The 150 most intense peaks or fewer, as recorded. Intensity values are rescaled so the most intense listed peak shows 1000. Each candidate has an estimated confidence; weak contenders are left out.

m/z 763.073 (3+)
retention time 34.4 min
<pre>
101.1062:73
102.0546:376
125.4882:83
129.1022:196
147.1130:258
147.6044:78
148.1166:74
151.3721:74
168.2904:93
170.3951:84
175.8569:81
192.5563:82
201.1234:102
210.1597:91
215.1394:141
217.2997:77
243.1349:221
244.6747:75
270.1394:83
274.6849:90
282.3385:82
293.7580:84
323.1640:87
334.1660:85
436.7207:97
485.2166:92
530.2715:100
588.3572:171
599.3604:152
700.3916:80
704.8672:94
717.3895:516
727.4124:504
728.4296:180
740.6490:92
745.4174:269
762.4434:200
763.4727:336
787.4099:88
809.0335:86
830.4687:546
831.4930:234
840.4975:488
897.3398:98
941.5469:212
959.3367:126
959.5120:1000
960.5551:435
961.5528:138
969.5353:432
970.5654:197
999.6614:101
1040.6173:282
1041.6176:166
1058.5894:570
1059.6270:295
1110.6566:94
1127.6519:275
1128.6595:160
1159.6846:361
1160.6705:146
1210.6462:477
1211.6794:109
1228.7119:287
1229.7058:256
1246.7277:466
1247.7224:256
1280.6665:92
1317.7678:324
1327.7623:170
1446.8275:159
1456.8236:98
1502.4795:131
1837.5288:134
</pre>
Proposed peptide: IERTVQIEASTVEIEERGVK at M+1 (probable, 90%)
PTMs: none | Molecular formula: C97H168N28O35 | Theoretical neutral mass: 2285.2227 Da | Cleavages seen: 11 of 19 | Source protein: Septin-2 (SEPTIN2, Q15019) | Residues: 75-94 | Organism: Homo sapiens | Stretches of unproven order: I1-E2, R3-V5, A9-T11, E16-V19
Peak labels: imm. K 101.1062; imm. E 102.0546; y1-18 129.1022; y1 147.1130; y1 iso1 148.1166; int(TV) 201.1234; a2 215.1394; b2 243.1349; y5 588.3572; b5 599.3604; y6 717.3895; b6 727.4124; y7 830.4687; b7 840.4975; a8 941.5469; y8 959.5120; b8 969.5353; y9 1058.5894; b11-18 1210.6462

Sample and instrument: Taxon: Homo sapiens. The enzyme used for digestion was trypsin. Which fragmentation method? HCD.